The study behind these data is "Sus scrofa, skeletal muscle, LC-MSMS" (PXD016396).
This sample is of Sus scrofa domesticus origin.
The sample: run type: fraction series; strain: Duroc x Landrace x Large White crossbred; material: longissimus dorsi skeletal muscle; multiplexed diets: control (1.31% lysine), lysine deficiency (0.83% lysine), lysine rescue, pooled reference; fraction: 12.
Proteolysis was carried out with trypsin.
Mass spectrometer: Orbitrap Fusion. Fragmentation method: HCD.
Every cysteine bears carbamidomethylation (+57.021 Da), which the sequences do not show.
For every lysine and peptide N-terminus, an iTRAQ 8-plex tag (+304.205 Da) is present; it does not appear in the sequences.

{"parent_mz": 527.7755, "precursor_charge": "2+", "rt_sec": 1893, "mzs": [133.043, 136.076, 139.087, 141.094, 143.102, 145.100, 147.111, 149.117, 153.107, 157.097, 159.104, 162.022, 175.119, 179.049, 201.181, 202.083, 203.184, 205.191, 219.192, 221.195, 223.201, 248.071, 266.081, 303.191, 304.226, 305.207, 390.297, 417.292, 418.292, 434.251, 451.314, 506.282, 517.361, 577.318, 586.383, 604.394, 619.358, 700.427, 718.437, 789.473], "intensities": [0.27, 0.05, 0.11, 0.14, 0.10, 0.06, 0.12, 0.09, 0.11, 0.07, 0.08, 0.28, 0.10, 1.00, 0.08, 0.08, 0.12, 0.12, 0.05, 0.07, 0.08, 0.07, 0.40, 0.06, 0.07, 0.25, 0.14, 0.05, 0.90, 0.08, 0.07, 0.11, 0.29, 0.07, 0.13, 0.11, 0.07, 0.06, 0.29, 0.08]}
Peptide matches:
  IVSNASC - 99%
Elemental formula: C36[13C]7H75N12[15N]O15S; Precursor mass error: -6.3 ppm; Matched intensity: 59%; Bond coverage: 6 of 6; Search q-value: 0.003; Specificity: one end was not made by the enzyme
Interpreted peaks: 179.05 -> y1+ | 266.08 -> y2+ | 418.29 -> b1+ | 517.36 -> b2+ | 604.39 -> b3+ | 718.44 -> b4+ | 789.47 -> b5+ | 248.07 -> y2-H2O+ | 586.38 -> b3-H2O+ | 700.43 -> b4-H2O+ | 390.30 -> a1+ | 202.08 -> internal-SN | 133.04 -> Imm-C(cam)